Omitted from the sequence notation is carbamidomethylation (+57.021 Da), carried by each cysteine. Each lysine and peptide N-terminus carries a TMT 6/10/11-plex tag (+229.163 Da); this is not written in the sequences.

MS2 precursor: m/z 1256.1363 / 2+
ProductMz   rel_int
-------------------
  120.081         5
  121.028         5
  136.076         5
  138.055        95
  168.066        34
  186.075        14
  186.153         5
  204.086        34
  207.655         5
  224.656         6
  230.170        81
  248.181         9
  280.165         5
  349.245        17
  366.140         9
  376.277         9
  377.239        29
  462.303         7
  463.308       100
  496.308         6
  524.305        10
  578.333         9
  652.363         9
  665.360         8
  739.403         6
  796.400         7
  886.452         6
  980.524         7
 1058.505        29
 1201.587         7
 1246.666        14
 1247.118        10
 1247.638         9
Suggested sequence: FFQSFGDLSSADAIMSN[Deamidated]SK
Match confidence: firm
Mods: deamidation on N17 | Chemical formula: C106[13C]8H173N23[15N]2O36S | Theoretical neutral mass: 2510.2405 Da | Precursor mass error: +7.0 ppm | Share of listed intensity explained: 59% | Backbone bonds with an ion: 12 of 18 | From protein: Globin A1 (GLNA1, M3WVZ4) | Position in protein: 42-60 | Residues whose order the peaks leave open: G6-D7, L8-D12, A13-I14
Matched peaks: y1 = 376.277, y2 = 463.308, y3 = 578.333, y4 = 665.360, y5 = 796.400, y7 = 980.524, b1 = 377.239, b2 = 524.305, b3 = 652.363, b4 = 739.403, b5 = 886.452, b7 = 1058.505, a1 = 349.245, a2 = 496.308, precursor-H2O^2 = 1247.118, precursor-NH3^2 = 1247.638, immonium F = 120.081, tag ion = 230.170

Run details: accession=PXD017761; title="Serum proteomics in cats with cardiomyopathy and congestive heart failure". Origin (species): Felis catus. Recorded for this sample: material: serum. The digestion used trypsin. Run on Q Exactive.